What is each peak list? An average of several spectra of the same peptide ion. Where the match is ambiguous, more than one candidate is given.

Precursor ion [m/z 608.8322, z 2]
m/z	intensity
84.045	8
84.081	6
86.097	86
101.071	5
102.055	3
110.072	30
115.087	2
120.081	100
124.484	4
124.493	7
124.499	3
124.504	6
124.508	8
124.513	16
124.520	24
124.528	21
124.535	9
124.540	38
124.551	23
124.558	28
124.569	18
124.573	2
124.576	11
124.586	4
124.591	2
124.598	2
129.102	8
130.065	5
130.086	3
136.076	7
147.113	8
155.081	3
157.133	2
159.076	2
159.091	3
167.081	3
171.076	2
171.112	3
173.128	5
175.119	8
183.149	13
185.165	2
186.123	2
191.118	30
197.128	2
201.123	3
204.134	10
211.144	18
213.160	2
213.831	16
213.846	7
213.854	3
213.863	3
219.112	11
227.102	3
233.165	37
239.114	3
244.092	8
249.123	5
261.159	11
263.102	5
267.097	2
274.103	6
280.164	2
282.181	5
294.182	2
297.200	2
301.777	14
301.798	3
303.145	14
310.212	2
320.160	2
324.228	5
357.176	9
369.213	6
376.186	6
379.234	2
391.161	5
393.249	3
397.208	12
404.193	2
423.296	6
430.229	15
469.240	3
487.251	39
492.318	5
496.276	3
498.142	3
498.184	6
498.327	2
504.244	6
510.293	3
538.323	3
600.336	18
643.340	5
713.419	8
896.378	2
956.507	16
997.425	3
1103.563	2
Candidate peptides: {"LFDQLLGPEGK": "almost certain"}
Matched intensity: 44% | Source protein: ABC transporter ATP-binding/permease protein YojI (yojI, P33941) | Taxon: Escherichia coli | Order not fixed by the main ion series: P8-E9
Identified fragments: 147.113 y1 +K, 204.134 y2 +G, 430.229 y4 +PE, 487.251 y5 +G, 600.336 y6 +L, 713.419 y7 +L, 956.507 y9 +DQ, 1103.563 y10 +F, 261.159 b2 +LF, 376.186 b3 +D, 504.244 b4 +Q, 129.102 y1-18, 130.086 y1-17, 186.123 y2-18, 469.240 y5-18, 233.165 a2, 357.176 int. DQL, 391.161 int. FDQ, 397.208 int. LGPE, 84.045 Imm-E-18, 84.081 Imm-K-17, 86.097 Imm-L/I, 101.071 Imm-Q, 102.055 Imm-E, 120.081 Imm-F

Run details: In terms of species, the sample is from Escherichia coli. The fragments were produced by HCD.